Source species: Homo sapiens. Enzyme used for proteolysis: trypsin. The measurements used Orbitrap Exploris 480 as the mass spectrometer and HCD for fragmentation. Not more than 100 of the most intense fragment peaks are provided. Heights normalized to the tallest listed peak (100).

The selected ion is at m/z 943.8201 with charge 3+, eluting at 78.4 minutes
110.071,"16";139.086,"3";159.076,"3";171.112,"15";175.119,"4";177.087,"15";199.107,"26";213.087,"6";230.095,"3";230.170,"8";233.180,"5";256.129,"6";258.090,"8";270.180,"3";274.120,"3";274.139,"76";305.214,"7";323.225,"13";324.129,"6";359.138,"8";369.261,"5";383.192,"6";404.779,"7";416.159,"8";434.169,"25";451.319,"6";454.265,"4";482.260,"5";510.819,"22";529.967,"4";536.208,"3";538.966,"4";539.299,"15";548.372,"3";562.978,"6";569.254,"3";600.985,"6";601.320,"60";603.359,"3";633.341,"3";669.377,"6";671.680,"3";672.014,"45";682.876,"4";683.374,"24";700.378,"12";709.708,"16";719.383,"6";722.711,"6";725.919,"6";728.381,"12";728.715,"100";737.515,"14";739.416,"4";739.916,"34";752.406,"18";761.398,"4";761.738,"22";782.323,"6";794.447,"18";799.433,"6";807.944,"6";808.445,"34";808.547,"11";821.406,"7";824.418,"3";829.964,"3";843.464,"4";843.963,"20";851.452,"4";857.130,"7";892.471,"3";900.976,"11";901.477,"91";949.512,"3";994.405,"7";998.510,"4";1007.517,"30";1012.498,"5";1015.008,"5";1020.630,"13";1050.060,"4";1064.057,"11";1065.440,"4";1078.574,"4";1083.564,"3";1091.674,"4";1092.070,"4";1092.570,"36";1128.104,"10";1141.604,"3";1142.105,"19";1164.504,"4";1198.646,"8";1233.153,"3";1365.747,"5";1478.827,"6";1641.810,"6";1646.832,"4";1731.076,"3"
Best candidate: [+304.2071]-K[+304.2071]APDAGGC[+57.0215]LHADPDLGVLC[+57.0215]PTG [firm, 99%]
Elemental formula: C109[13C]14H199N29[15N]4O38S2 | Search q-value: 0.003 | Source protein: Fibrinogen beta chain (FGB, P02675) | Protein positions: 88-109 | Taxon: Homo sapiens | Measured neutral mass: 2828.438 Da
Explained peaks: 901.477 b12²⁺, 274.139 y3, 1092.570 b16²⁺, 808.445 b10²⁺, 739.916 b9²⁺, 1007.517 b14²⁺, 199.107 internal-PT, 434.169 y4, 683.374 b8²⁺, 510.819 b4²⁺, 843.963 b11²⁺, 1142.105 b17²⁺, 110.071 immonium H, 171.112 internal-LG, 177.087 y2, 737.515 b1, 1020.630 b4, 808.547 b2, 1064.057 b15²⁺, 416.159 y4-H2O, 359.138 internal-C[+57.0215]PT, 1198.646 b18²⁺, 258.090 internal-C[+57.0215]P, 404.779 b2²⁺, 305.214 tag ion, 1478.827 b9, 213.087 internal-PD, 324.129 internal-HAD, 799.433 b10-H2O²⁺, 256.129 y3-H2O, 383.192 internal-PDLG, 369.261 b1²⁺, 482.260 internal-PDLGV, 1365.747 b8, 998.510 b14-H2O²⁺, 1091.674 b5, 892.471 b12-H2O²⁺, 270.180 internal-LGV, 274.120 internal-C[+57.0215]L, 603.359 b7²⁺, 230.095 internal-C[+57.0215]P-CO, 159.076 y2-H2O, 1083.564 b16-H2O²⁺